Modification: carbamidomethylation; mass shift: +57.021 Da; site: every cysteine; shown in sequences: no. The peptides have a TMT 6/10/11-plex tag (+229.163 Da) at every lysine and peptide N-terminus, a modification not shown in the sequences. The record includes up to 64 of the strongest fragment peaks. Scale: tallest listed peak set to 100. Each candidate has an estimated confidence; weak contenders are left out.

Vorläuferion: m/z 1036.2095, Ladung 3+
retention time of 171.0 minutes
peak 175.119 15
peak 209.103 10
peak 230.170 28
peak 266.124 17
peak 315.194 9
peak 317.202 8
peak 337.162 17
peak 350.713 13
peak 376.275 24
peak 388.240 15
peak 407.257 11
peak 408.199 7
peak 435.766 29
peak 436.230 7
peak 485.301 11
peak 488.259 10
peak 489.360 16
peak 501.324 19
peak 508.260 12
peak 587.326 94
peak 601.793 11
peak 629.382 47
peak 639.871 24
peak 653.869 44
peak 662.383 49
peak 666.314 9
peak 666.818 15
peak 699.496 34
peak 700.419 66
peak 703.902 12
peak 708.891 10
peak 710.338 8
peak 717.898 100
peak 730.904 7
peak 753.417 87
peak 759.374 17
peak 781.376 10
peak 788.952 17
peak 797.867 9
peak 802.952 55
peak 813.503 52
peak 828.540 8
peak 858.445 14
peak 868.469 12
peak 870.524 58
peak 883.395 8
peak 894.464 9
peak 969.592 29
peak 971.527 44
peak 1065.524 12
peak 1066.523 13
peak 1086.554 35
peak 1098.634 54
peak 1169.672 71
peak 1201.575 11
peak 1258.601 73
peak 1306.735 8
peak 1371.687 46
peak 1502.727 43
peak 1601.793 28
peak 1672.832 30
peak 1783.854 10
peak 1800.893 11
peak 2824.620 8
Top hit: SALQAIGVEAHQAVMIGDDIVGDVGGAQR
Confidence: secure, 99%
Modifications: only the fixed ones
Precursor mass error: -0.4 ppm
Matched intensity: 77%
Taxon: Homo sapiens
Precursor neutral mass: 3105.607 Da
Order not shown by the fragments: G22-D23, G25-Q28
Peak annotations:
peak 175.119 15 = y1
peak 209.103 10 = int. AH
peak 230.170 28 = tag ion
peak 266.124 17 = int. HQ
peak 315.194 9 = ?
peak 317.202 8 = b1
peak 337.162 17 = int. AHQ
peak 350.713 13 = ?
peak 376.275 24 = ?
peak 388.240 15 = b2
peak 407.257 11 = ?
peak 408.199 7 = int. AHQA
peak 435.766 29 = ?
peak 436.230 7 = int. HQAV
peak 485.301 11 = ?
peak 488.259 10 = y5
peak 489.360 16 = ?
peak 501.324 19 = b3
peak 508.260 12 = ?
peak 587.326 94 = y6
peak 601.793 11 = ?
peak 629.382 47 = b4
peak 639.871 24 = ?
peak 653.869 44 = b11^2
peak 662.383 49 = ?
peak 666.314 9 = ?
peak 666.818 15 = ?
peak 699.496 34 = ?
peak 700.419 66 = b5
peak 703.902 12 = ?
peak 708.891 10 = b12-18^2
peak 710.338 8 = ?
peak 717.898 100 = b12^2
peak 730.904 7 = ?
peak 753.417 87 = b13^2
peak 759.374 17 = y8
peak 781.376 10 = ?
peak 788.952 17 = ?
peak 797.867 9 = ?
peak 802.952 55 = b14^2
peak 813.503 52 = b6
peak 828.540 8 = ?
peak 858.445 14 = y9
peak 868.469 12 = b15^2
peak 870.524 58 = b7
peak 883.395 8 = ?
peak 894.464 9 = ?
peak 969.592 29 = b8
peak 971.527 44 = y10
peak 1065.524 12 = ?
peak 1066.523 13 = ?
peak 1086.554 35 = y11
peak 1098.634 54 = b9
peak 1169.672 71 = b10
peak 1201.575 11 = y12
peak 1258.601 73 = y13
peak 1306.735 8 = b11
peak 1371.687 46 = y14
peak 1502.727 43 = y15
peak 1601.793 28 = y16
peak 1672.832 30 = y17
peak 1783.854 10 = y18-17
peak 1800.893 11 = y18
peak 2824.620 8 = ?

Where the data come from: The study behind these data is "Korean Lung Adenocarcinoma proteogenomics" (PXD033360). Source organism: Homo sapiens. Enzyme used for proteolysis: trypsin. These are HCD spectra acquired on Q Exactive.